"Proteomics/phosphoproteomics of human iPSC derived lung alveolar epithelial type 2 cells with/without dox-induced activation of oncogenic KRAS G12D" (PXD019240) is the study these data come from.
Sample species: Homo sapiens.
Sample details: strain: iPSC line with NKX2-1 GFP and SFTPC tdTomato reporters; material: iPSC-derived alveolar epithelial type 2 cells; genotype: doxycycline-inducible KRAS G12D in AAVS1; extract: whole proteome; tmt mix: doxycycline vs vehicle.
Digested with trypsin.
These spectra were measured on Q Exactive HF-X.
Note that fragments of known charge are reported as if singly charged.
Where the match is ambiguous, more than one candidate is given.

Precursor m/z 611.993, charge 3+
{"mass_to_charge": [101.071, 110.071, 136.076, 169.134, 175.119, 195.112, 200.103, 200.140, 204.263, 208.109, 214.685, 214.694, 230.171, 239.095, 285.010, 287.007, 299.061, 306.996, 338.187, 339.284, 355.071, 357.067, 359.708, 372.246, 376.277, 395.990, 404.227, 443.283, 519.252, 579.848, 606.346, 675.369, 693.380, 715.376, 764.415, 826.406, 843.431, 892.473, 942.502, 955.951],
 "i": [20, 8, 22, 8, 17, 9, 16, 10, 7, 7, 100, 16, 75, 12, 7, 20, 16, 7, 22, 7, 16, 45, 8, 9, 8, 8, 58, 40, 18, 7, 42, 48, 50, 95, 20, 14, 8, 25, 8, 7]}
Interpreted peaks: 101.071: Imm-Q; 136.076: Imm-Y; 175.119: y1; 200.103: int. AQ; 230.171: tag ion; 372.246: b2; 404.227: y4; 443.283: b3; 519.252: y5; 606.346: b4; 675.369: b5-H2O; 693.380: b5; 715.376: y7; 764.415: b6; 826.406: y8-NH3; 843.431: y8; 892.473: b7; 942.502: y9
Proposed sequence: (tmt)-AAAYSAQVQPVDGATR
Estimated confidence: very high, 99%
Monoisotopic mass: 1832.9584 Da
Backbone bonds with an ion: 11 of 15
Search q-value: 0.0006
Organism: Homo sapiens